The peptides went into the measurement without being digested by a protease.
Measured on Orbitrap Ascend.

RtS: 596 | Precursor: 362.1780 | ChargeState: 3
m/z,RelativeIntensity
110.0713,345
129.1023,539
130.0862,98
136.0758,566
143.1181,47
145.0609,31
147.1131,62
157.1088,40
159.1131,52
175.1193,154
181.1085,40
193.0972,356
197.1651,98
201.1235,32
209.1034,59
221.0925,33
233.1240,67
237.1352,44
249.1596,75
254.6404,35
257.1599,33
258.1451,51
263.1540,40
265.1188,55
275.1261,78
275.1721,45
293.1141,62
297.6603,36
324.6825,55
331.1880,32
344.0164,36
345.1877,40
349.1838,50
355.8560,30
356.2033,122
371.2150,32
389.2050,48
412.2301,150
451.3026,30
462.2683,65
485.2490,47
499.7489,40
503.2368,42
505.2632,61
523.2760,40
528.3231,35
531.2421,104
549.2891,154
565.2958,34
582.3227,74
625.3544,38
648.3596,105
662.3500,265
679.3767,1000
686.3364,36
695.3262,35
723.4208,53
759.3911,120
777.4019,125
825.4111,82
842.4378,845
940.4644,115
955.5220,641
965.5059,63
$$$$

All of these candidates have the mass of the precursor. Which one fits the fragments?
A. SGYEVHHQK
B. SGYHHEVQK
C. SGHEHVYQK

SGYEVHHQK, choice A. Matched b and y ions per candidate: 10 for A, 6 for B and 4 for C.

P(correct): 0.99
Labelled peaks: imm H (110.0713); y1-H2O (129.1023); y1-NH3 (130.0862); imm Y (136.0758); b2 (145.0609); y1 (147.1131); y2-H2O (257.1599); y2-NH3 (258.1451); y2 (275.1721); y5²⁺ (324.6825); y6²⁺ (389.2050); y3 (412.2301); internal-EVHH (503.2368); y4 (549.2891); y5 (648.3596); y6-H2O (759.3911); y6 (777.4019); y7 (940.4644)
Looks chimeric with: KIYPGHGRR/3 at m/z 361.88, with y1 (175.1193); y5 (582.3227); y6 (679.3767); y7 (842.4378); y8 (955.5220)